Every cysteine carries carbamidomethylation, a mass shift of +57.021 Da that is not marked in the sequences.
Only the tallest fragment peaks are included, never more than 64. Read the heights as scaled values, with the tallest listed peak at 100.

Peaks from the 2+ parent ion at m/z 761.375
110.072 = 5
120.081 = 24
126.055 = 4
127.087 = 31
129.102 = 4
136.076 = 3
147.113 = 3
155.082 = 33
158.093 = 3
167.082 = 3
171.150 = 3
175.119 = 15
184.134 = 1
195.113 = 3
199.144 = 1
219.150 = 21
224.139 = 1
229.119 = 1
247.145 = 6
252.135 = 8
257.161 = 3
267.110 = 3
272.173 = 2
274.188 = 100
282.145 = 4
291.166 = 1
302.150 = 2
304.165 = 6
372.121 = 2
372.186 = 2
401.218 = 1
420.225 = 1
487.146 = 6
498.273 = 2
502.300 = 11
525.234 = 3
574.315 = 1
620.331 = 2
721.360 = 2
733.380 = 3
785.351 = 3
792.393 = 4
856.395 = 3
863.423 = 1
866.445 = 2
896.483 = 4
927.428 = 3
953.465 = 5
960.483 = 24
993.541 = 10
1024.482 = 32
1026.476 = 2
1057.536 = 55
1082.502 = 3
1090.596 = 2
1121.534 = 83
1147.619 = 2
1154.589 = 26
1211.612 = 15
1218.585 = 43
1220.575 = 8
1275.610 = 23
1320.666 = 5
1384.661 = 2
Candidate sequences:
#1 FVGPPPAAM[Oxidation]LSM[Oxidation]GSK [very high]
Molecular formula: C67H108N16O20S2
Calculated monoisotopic mass: 1520.7367 Da
Intensity explained: 57%
Cleavages seen: 10 of 14
Protein match: 3-methylcrotonyl-CoA carboxylase, putative (Tb08.10K10.840, Q57YQ4)
Taxon: Trypanosoma brucei
Precursor neutral mass: 1520.735 Da
Peak assignments: 147.113 is y1, 291.166 is y3, 525.234 is y5, 785.351 is y7, 856.395 is y8, 927.428 is y9, 1024.482 is y10, 1121.534 is y11, 1218.585 is y12, 1275.610 is y13, 247.145 is b2, 304.165 is b3, 401.218 is b4, 498.273 is b5, 129.102 is y1-H2O, 721.360 is y7-CH4SO, 792.393 is y8-CH4SO, 960.483 is y10-CH4SO, 1057.536 is y11-CH4SO, 1154.589 is y12-CH4SO, 1211.612 is y13-CH4SO, 219.150 is a2, 252.135 is internal-GPP, 120.081 is immonium F

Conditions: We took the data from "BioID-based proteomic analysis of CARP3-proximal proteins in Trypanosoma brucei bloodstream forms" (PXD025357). Species: Trypanosoma brucei. Sample details: material: cells; time: bloodstream form. The proteins underwent trypsin digestion. Mass spectrometer used: Q Exactive. Fragment m/z values are singly charged equivalents where a charge could be assigned, and as recorded otherwise.